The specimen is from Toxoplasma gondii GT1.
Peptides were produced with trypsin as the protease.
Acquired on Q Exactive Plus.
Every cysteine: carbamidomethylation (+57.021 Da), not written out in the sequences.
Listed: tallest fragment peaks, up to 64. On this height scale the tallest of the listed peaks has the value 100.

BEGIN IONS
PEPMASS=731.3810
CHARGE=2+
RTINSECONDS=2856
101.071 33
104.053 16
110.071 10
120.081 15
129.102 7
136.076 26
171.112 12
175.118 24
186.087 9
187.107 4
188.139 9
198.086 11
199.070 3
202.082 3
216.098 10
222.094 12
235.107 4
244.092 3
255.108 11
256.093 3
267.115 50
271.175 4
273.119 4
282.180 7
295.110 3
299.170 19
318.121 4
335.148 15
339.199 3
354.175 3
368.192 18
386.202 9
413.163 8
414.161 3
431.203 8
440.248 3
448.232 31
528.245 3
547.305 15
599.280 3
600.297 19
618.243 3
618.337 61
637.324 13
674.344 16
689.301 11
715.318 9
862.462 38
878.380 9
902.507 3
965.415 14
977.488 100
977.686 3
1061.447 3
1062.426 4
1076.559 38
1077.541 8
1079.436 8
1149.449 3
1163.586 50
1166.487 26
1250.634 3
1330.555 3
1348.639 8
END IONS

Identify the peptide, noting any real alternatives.
1. LGQSVDMIAVLCR: very high

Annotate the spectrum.
mz,ion
175.12,y1+ +R
335.15,y2+ +C
448.23,y3+ +L
547.31,y4+ +V
618.34,y5+ +A
862.46,y7+ +MI
977.49,y8+ +D
1076.56,y9+ +V
1163.59,y10+ +S
171.11,b2+ +LG
299.17,b3+ +Q
386.20,b4+ +S
600.30,b6+ +VD
318.12,y2-NH3+
431.20,y3-NH3+
637.32,y11-H2O++
368.19,b4-H2O+
271.18,a3+
186.09,int GQ
187.11,int SV
198.09,int QS-H2O
216.10,int QS
255.11,int GQS-H2O
273.12,int GQS
101.07,imm Q
104.05,imm M